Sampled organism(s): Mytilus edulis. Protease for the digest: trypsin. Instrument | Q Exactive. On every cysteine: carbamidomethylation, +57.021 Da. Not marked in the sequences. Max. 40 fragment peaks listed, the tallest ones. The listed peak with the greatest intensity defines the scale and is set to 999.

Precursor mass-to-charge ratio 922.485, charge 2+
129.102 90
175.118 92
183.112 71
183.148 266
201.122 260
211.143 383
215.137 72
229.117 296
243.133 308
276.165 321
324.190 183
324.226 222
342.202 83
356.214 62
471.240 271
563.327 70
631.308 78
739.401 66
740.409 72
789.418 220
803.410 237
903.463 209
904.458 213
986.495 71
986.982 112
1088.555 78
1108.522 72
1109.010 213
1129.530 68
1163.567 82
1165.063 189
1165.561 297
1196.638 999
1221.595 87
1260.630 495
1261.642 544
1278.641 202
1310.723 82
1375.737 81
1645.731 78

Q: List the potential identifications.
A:
#1 EVIELPLM[Oxidation]NPELFQR | 99%

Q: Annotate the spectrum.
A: 175.118 y1, 201.122 a2, 229.117 b2, 324.190 b3-18, 324.226 int LPL, 342.202 b3, 356.214 int IEL, 471.240 b4, 563.327 y4, 789.418 y6, 903.463 y7, 986.495 y8-64, 1163.567 y9, 1196.638 y10-64, 1260.630 y10, 1261.642 y10 iso1

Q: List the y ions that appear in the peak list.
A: y1, y4, y6, y7, y9 and y10.

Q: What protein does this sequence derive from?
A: PSMC6 (MEDL_5077, A0A8S3Q396), residues 155 to 169.